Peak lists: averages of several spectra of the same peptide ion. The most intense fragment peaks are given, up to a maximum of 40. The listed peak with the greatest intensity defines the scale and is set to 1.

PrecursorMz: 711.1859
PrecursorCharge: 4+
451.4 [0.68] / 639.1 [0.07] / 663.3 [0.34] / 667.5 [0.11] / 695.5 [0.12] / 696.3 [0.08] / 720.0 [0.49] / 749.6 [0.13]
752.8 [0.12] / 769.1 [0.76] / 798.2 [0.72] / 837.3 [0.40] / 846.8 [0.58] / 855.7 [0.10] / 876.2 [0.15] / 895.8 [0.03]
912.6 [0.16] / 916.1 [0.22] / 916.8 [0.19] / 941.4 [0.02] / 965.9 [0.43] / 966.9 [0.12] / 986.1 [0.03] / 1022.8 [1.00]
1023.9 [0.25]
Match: (+304.21)-EVK(+304.21)PDVLLGLSAVGGLFSK(+304.21) (99%)
Modified residues: an iTRAQ 8-plex tag on the N-terminus, an iTRAQ 8-plex tag on K3 and an iTRAQ 8-plex tag on K19; Molecular formula: C110[13C]21H221N30[15N]3O35; Matched intensity: 45%; Bonds covered: 8 of 18; Source protein: NAD-dependent malic enzyme 1, mitochondrial (NAD-ME1, Q9SIU0)
Ion assignments:
1022.8  b15^2
451.4  y1
965.9  b13^2 or b3
837.3  b10^2
916.1  b12^2
912.6  y6
695.5  b7^2
667.5  y3-H2O
855.7  y5
639.1  b6^2
895.8  y6-NH3

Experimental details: The sample material stems from Arabidopsis thaliana. Ions fragmented via CID. MS2 resolution: low (0.5 m/z tolerance).